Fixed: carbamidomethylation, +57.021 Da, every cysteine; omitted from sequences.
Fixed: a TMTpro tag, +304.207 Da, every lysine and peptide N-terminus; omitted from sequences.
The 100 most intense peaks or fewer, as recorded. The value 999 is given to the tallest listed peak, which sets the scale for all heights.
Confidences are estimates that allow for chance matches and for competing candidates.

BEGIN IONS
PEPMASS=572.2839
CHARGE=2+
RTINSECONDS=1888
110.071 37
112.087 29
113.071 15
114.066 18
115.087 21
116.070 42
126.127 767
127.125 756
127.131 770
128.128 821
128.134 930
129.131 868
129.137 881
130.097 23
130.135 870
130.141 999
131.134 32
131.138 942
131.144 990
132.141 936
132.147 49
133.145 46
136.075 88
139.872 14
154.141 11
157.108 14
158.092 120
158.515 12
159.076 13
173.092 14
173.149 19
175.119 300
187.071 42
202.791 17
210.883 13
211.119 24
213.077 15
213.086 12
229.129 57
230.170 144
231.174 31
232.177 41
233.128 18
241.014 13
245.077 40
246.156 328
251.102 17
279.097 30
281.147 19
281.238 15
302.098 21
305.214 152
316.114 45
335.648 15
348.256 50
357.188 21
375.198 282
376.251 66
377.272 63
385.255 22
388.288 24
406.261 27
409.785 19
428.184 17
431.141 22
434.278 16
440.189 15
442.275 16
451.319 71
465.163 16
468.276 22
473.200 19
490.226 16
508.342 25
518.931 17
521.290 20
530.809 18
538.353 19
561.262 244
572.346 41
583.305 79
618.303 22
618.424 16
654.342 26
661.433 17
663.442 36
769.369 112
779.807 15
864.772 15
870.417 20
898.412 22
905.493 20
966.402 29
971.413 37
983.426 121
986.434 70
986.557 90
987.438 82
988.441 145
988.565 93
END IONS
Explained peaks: 112.087 imm(R-NH3); 126.127 reporter ion; 127.125 reporter ion; 127.131 reporter ion; 128.128 reporter ion; 128.134 reporter ion; 129.131 reporter ion; 129.137 reporter ion; 130.135 reporter ion; 130.141 reporter ion; 131.134 reporter ion; 131.138 reporter ion; 131.144 reporter ion; 132.141 reporter ion; 132.147 reporter ion; 133.145 reporter ion; 136.075 imm(Y); 157.108 y1-H2O; 158.092 y1-NH3; 159.076 int. N(deam)A-CO; 175.119 y1; 187.071 int. N(deam)A; 229.129 y2-NH3; 245.077 int. DE; 246.156 y2; 302.098 int. N(deam)AD; 305.214 whole tag; 316.114 int. ADE; 357.188 y3-H2O; 375.198 y3; 431.141 int. N(deam)ADE; 468.276 b1; 473.200 y4-NH3; 490.226 y4; 561.262 y5; 583.305 b2; 654.342 b3; 769.369 b4; 870.417 a5; 898.412 b5
Peptide: YN(deam)ADEAR
Probability correct: 0.99
Elemental formula: C42[13C]7H75N11[15N]2O18
Error: +0.3 ppm
Matched intensity: 86%
Bonds covered: 6 of 6
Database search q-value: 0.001
Neutral mass: 1142.553 Da

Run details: Origin (species): Mus musculus. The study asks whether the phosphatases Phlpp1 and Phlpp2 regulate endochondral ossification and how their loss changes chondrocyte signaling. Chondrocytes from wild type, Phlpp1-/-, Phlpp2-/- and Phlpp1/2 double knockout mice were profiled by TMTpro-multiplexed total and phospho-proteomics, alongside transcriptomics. Proteins were cut into peptides with trypsin. The measurements were made on Orbitrap Fusion Lumos.